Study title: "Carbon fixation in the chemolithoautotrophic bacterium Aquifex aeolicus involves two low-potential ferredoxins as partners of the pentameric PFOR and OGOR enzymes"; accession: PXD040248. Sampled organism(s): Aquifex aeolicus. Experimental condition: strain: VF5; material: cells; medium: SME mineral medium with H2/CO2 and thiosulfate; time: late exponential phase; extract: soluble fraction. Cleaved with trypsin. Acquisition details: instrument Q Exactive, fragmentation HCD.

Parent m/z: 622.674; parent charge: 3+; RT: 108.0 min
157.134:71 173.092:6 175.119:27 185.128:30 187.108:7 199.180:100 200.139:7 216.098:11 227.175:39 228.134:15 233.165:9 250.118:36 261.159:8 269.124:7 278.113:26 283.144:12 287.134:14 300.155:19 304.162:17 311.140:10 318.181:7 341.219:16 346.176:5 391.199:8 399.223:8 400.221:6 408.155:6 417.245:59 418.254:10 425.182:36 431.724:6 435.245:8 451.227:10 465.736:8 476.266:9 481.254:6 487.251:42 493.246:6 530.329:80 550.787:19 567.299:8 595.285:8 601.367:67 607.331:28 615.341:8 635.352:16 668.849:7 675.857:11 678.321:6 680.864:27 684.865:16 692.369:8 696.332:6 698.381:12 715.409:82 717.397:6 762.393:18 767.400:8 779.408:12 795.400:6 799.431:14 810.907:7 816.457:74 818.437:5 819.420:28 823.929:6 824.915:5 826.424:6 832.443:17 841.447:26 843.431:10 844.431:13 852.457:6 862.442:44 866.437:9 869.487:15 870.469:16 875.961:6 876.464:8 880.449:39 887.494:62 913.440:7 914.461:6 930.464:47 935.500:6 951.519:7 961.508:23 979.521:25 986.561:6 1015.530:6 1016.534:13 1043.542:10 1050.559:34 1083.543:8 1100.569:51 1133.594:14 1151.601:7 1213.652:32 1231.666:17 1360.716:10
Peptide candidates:
1. ALDVVHGSTVATNALLER	0.99
Modifications: none; Formula: C80H136N24O27; Intensity explained: 58%; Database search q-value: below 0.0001; Source protein: N-methylhydantoinase A (hyuA, O66925); Position in protein: 52-69; Organism: Aquifex aeolicus; Measured neutral mass: 1865.000 Da; Order taken from the database: A1-L2
Ions assigned:
175.12	y1+
304.16	y2+
417.25	y3+
530.33	y4+
601.37	y5+
715.41	y6+
816.46	y7+
887.49	y8+
986.56	y9+
1231.67	y12+
684.87	y13++
841.45	y16++
185.13	b2+
300.16	b3+
399.22	b4+
635.35	b6+
318.18	b6++
692.37	b7+
779.41	b8+
880.45	b9+
979.52	b10+
1050.56	b11+
1151.60	b12+
668.85	b14++
287.13	y2-NH3+
400.22	y3-NH3+
698.38	y6-NH3+
799.43	y7-NH3+
869.49	y8-H2O+
870.47	y8-NH3+
435.25	y8-H2O++
1213.65	y12-H2O+
607.33	y12-H2O++
675.86	y13-H2O++
832.44	y16-H2O++
862.44	b9-H2O+
431.72	b9-H2O++
961.51	b10-H2O+
481.25	b10-H2O++
1133.59	b12-H2O+
567.30	b12-H2O++
157.13	a2+
852.46	a9+
951.52	a10+
173.09	int. AT
216.10	int. TN
451.23	int. DVVH
Further peaks fit a co-eluting peptide: LLNYFLGISNNKPNEK (3+), giving b2+ 227.18, b3+ 341.22, y4+ 487.25, y7+ 843.43, y8+ 930.46, y9+ 1043.54, y10+ 1100.57, y12+ 1360.72